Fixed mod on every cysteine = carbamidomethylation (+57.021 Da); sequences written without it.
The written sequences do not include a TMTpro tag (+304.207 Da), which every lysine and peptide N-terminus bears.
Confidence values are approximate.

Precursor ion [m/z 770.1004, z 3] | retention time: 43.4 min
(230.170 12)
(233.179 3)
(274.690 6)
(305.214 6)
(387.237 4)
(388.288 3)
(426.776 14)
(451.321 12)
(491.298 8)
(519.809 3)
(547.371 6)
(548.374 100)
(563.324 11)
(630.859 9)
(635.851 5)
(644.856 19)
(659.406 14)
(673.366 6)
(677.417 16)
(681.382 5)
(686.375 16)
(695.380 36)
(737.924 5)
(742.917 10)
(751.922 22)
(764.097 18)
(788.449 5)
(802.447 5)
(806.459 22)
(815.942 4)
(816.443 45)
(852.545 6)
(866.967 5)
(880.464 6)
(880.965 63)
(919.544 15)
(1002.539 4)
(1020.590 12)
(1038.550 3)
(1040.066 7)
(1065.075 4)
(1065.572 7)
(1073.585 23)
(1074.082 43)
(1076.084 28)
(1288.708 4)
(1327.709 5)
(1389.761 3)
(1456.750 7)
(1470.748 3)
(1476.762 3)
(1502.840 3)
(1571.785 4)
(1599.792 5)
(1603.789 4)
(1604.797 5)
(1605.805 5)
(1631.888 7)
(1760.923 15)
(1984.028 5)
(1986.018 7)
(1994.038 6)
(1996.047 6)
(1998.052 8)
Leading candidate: KDEGSYTLEEPK, 99%
Modified residues: only the fixed ones
Formula: C84[13C]21H169N17[15N]6O33
Monoisotopic mass: 2307.2780 Da
Error: +0.6 ppm
Bond coverage: 11 of 11
Neutral mass: 2307.279 Da
Peaks accounted for:
(230.170 12) <?>
(233.179 3) <?>
(274.690 6) <y2(2+)>
(305.214 6) <whole tag>
(387.237 4) <?>
(388.288 3) <?>
(426.776 14) <b2(2+)>
(451.321 12) <y1>
(491.298 8) <b3(2+)>
(519.809 3) <b4(2+)>
(547.371 6) <?>
(548.374 100) <y2>
(563.324 11) <b5(2+)>
(630.859 9) <?>
(635.851 5) <y8(2+)>
(644.856 19) <b6(2+)>
(659.406 14) <y3-H2O>
(673.366 6) <?>
(677.417 16) <y3>
(681.382 5) <?>
(686.375 16) <b7-H2O(2+)>
(695.380 36) <b7(2+)>
(737.924 5) <?>
(742.917 10) <b8-H2O(2+)>
(751.922 22) <b8(2+)>
(764.097 18) <precursor-H2O(3+)>
(788.449 5) <y4-H2O>
(802.447 5) <?>
(806.459 22) <y4>
(815.942 4) <?>
(816.443 45) <b9(2+)>
(852.545 6) <b2>
(866.967 5) <?>
(880.464 6) <?>
(880.965 63) <b10(2+)>
(919.544 15) <y5>
(1002.539 4) <?>
(1020.590 12) <y6>
(1038.550 3) <?>
(1040.066 7) <?>
(1065.075 4) <?>
(1065.572 7) <?>
(1073.585 23) <?>
(1074.082 43) <?>
(1076.084 28) <?>
(1288.708 4) <b6>
(1327.709 5) <y9>
(1389.761 3) <b7>
(1456.750 7) <y10>
(1470.748 3) <?>
(1476.762 3) <?>
(1502.840 3) <b8>
(1571.785 4) <y11>
(1599.792 5) <?>
(1603.789 4) <?>
(1604.797 5) <?>
(1605.805 5) <?>
(1631.888 7) <b9>
(1760.923 15) <b10>
(1984.028 5) <?>
(1986.018 7) <?>
(1994.038 6) <?>
(1996.047 6) <?>
(1998.052 8) <?>

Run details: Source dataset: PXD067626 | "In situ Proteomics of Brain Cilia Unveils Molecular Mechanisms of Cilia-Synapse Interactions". Sample: Mus musculus. Proteolytic enzyme: trypsin. Spectra were acquired by HCD fragmentation.